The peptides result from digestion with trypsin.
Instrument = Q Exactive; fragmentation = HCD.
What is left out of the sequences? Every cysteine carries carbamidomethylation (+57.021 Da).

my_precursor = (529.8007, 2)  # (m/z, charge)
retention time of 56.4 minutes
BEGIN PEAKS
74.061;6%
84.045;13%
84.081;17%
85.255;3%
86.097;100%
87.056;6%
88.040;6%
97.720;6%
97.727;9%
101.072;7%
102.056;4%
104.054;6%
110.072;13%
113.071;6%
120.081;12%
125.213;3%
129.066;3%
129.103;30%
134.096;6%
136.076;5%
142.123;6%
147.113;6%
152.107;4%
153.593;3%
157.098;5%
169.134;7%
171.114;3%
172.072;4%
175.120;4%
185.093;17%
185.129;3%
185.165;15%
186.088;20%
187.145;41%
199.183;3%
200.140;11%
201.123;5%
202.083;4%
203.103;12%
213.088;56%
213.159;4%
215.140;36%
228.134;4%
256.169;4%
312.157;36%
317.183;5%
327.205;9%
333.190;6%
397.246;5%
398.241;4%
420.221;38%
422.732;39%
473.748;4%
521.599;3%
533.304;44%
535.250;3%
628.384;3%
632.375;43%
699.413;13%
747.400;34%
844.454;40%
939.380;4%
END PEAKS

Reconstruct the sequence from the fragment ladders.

The precursor, m/z 529.8007 with charge state 2+, has neutral mass 1057.587 Da.

Here is the y series, read from the C-terminus and starting from water plus a proton (19.018):
y1 175.120: +156.102 = R
y3 333.190: +158.070 = a gap that may be A + S, or G + T (this step gives no order)
y4 420.221: +87.031 = S
y5 533.304: +113.083 = L/I
y6 632.375: +99.071 = V
y7 747.400: +115.025 = D
y8 844.454: +97.054 = P
The whole peptide (MH+) lies 214.14 above the last y ion, matching a gap that may be L/I + T (this step gives no order)

From these steps alone: [gap 214.14]PDVLS[gap 158.070]R. L stands for leucine or isoleucine, which have the same mass.

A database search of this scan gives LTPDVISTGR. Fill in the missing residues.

LT weighs 214.132, for the gap of 214.14.
TG weighs 158.069, for the gap of 158.070.
Peptide mass: 1057.577 Da (calculated).

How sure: 99%
Ion assignments:
  175.120 y1
  333.190 y3
  420.221 y4
  533.304 y5
  632.375 y6
  747.400 y7
  844.454 y8
  422.732 y8^2+
  215.140 b2
  187.145 a2
  185.093 int. PD-CO
  185.165 int. VI-CO
  201.123 int. IS
  213.088 int. PD
  213.159 int. VI
  312.157 int. PDV
  74.061 immonium T
  86.097 immonium L/I
  88.040 immonium D